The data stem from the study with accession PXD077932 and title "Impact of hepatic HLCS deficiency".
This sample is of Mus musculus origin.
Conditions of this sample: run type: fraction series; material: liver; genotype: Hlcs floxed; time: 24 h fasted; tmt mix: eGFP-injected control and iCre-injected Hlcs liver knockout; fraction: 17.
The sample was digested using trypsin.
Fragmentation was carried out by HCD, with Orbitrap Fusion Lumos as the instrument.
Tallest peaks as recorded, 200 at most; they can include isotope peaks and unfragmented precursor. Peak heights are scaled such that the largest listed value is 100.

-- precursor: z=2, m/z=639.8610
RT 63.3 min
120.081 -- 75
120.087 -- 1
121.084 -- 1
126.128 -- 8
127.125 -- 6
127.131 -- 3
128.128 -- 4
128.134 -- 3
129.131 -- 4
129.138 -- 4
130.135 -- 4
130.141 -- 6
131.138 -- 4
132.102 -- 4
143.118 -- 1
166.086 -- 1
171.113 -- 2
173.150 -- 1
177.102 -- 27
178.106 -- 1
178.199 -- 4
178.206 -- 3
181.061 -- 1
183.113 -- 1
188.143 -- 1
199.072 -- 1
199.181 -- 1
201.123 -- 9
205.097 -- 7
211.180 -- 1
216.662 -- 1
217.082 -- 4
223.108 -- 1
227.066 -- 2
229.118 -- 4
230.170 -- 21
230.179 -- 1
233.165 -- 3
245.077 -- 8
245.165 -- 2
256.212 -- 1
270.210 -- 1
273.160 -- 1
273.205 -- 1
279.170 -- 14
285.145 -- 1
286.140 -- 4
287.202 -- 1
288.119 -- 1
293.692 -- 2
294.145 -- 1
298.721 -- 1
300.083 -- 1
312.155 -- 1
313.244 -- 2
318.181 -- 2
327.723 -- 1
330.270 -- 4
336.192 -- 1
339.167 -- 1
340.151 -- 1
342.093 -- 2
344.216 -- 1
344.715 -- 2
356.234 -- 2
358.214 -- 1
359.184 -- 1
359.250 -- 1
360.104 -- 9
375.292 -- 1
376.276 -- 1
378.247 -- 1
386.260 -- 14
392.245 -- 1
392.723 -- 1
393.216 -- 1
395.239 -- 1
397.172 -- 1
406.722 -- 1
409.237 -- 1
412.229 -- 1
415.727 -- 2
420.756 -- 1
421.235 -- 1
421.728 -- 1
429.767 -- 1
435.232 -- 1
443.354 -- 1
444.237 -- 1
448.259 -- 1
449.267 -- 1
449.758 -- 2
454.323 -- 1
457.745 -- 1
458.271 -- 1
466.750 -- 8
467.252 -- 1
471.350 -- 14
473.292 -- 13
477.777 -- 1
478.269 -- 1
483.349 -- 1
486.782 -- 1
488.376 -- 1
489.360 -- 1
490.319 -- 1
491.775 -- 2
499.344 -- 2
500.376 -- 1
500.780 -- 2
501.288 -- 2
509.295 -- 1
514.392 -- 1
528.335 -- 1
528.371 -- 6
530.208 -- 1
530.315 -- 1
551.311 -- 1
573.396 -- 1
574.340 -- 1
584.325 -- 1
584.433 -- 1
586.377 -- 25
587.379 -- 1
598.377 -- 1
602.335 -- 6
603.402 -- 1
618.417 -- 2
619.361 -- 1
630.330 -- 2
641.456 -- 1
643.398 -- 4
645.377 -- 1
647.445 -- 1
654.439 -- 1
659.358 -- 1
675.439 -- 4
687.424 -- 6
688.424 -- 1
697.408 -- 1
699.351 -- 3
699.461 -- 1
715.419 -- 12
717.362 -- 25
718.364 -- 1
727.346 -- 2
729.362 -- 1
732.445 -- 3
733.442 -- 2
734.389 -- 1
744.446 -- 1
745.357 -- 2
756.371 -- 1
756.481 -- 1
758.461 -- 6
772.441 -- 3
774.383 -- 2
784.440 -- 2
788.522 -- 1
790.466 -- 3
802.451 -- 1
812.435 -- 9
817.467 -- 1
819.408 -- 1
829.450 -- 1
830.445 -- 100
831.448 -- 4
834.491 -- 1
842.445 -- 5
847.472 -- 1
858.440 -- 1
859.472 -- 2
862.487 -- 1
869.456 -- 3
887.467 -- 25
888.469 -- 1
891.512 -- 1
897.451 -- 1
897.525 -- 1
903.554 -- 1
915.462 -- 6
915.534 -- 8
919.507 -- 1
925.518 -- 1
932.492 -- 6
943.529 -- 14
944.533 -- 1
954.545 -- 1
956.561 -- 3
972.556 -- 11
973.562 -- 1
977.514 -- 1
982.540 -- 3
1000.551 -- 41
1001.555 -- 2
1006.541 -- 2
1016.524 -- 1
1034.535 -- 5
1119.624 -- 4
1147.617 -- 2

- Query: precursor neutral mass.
  The expression (m/z − 1.00728) × 2 evaluates to 1277.707 Da.

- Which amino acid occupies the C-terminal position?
  Residue: leucine or isoleucine (L/I).

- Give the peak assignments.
  immonium F at 120.081, immonium F iso1 at 121.084, reporter ion at 126.128, reporter ion at 127.125, reporter ion at 127.131, reporter ion at 128.128, reporter ion at 128.134, reporter ion at 129.131, reporter ion at 129.138, reporter ion at 130.135, reporter ion at 130.141, reporter ion at 131.138, y1 at 132.102, int. LG-28 at 143.118, int. LG at 171.113, int. GF-28 at 177.102, int. GF-28 iso1 at 178.106, int. DL-28 at 201.123, int. GF at 205.097, int. DE-28 at 217.082, int. DE-18 at 227.066, int. DL at 229.118, intact tag at 230.170, int. DE at 245.077, y2 at 279.170, int. DLG at 286.140, y3-18 at 318.181, y3 at 336.192, int. DED-18 at 342.093, b4(2+) at 358.214, int. DED at 360.104, b5-18(2+) at 406.722, b5(2+) at 415.727, a2 at 443.354, b2-17 at 454.323, b2 at 471.350, int. K(tmt)D at 473.292, b7-18(2+) at 491.775, b7(2+) at 500.780, int. K(tmt)DE-18 at 584.325, b3 at 586.377, b3 iso1 at 587.379, int. K(tmt)DE at 602.335, a4 at 687.424, a4 iso1 at 688.424, b4-18 at 697.408, b4 at 715.419, int. K(tmt)DED at 717.362, int. K(tmt)DED iso1 at 718.364, a5 at 802.451, b5-18 at 812.435, b5 at 830.445, b5 iso1 at 831.448, a6 at 915.534, b6-18 at 925.518, b6 at 943.529, b6 iso1 at 944.533, a7 at 972.556, a7 iso1 at 973.562, b7-18 at 982.540, b7 at 1000.551, b7 iso1 at 1001.555, a8 at 1119.624, b8 at 1147.617

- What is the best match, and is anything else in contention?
  1) LK(tmt)DEDLGFL 0.99